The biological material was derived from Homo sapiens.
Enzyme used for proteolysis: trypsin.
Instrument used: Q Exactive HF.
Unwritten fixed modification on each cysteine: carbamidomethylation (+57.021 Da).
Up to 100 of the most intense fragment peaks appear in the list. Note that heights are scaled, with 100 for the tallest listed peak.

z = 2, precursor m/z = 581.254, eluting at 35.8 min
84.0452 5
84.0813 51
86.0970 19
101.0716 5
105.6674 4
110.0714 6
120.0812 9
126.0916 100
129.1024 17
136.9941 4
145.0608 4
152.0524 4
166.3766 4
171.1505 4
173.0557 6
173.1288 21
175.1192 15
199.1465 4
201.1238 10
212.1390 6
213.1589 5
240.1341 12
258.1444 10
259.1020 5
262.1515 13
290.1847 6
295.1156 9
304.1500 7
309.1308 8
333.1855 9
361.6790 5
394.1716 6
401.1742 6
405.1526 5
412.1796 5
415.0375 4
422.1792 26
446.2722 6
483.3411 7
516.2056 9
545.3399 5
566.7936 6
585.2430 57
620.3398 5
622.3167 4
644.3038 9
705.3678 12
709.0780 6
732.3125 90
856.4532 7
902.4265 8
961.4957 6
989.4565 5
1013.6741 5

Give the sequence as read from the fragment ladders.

From precursor m/z 581.254 and charge 2+, the neutral mass comes to 1160.493 Da.

y series, C-terminal end first, starting from the mass of water plus a proton (19.018):
y1 175.1192: +156.1014 = R
y2 262.1515: +87.0323 = S
y3 422.1792: +160.0277 = C(+57.02)
y4 585.2430: +163.0638 = Y
y5 732.3125: +147.0695 = F
y(n) 902.4265: +170.1140 = perhaps A + V, or G + L/I (order unknown)
y(n) 989.4565: +87.0300 = S
Subtracting the last y ion from MH+: 172.04 = perhaps D + G (order unknown)

Reading, N- to C-terminus: [172.04]S[170.1140]FYCSR (unresolved stretches are given as masses).

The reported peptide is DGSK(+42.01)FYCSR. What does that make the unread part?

172.04 = DG (calculated 172.048)
170.1140 = K(+42.01) (calculated 170.106)
Total: 1160.492 Da calculated, 1160.493 Da from the precursor.

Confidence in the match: firm
Assignments: immonium F (120.0812) | immonium K(ac)-NH3 (126.0916) | a_2 (145.0608) | b_2 (173.0557) | y_1 (175.1192) | y_2 (262.1515) | y_3-NH3 (405.1526) | b_4-H2O (412.1796) | y_3 (422.1792) | y_4 (585.2430) | y_5 (732.3125) | y_6 (902.4265) | y_7 (989.4565)